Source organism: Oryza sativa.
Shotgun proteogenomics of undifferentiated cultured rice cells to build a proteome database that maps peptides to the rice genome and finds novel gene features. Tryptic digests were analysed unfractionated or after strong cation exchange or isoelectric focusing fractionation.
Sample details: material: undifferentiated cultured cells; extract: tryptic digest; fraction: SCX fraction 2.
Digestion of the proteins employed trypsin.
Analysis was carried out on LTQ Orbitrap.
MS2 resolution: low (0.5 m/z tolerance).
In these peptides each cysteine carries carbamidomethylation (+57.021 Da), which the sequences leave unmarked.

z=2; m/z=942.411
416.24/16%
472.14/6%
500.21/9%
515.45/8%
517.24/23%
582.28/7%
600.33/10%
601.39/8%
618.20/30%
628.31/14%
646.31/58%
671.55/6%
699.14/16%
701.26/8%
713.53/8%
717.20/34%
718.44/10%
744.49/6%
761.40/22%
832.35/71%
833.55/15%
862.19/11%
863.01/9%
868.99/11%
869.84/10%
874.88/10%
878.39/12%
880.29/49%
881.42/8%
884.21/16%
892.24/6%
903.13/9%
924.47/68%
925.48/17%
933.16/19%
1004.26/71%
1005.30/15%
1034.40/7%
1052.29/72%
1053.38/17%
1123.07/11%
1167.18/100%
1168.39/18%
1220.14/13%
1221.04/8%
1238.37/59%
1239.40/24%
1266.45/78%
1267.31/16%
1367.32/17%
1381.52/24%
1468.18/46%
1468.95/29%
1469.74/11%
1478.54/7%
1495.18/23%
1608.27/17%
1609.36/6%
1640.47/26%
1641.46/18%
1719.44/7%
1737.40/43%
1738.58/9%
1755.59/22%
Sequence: KDGDSDVYGDADEQLEK - near certain, 99%
PTMs: none
Formula: C77H118N20O35
Intensity explained: 74%
Cleavages seen: 12 of 16
Residues the ladder does not order: G3-D4, G9-D10, Q14-E16
Labelled peaks:
416.24/16% = b4
472.14/6% = ?
500.21/9% = y4-NH3
515.45/8% = ?
517.24/23% = y4
582.28/7% = ?
600.33/10% = ?
601.39/8% = ?
618.20/30% = b6
628.31/14% = y5-H2O
646.31/58% = y5
671.55/6% = ?
699.14/16% = b7-H2O
701.26/8% = ?
713.53/8% = ?
717.20/34% = b7
718.44/10% = ?
744.49/6% = ?
761.40/22% = y6
832.35/71% = y7
833.55/15% = ?
862.19/11% = b8-H2O
863.01/9% = ?
868.99/11% = ?
869.84/10% = ?
874.88/10% = ?
878.39/12% = y16 2+
880.29/49% = b8
881.42/8% = b8 isotope
884.21/16% = ?
892.24/6% = ?
903.13/9% = ?
924.47/68% = ?
925.48/17% = ?
933.16/19% = prec-H2O 2+
1004.26/71% = y9
1005.30/15% = y9 isotope
1034.40/7% = b10-H2O
1052.29/72% = b10
1053.38/17% = b10 isotope
1123.07/11% = ?
1167.18/100% = y10
1168.39/18% = ?
1220.14/13% = ?
1221.04/8% = ?
1238.37/59% = b12
1239.40/24% = b12 isotope
1266.45/78% = y11
1267.31/16% = y11 isotope
1367.32/17% = b13
1381.52/24% = y12
1468.18/46% = y13
1468.95/29% = ?
1469.74/11% = ?
1478.54/7% = b14-NH3
1495.18/23% = ?
1608.27/17% = ?
1609.36/6% = ?
1640.47/26% = y15
1641.46/18% = y15 isotope
1719.44/7% = b16-H2O
1737.40/43% = b16
1738.58/9% = b16 isotope
1755.59/22% = y16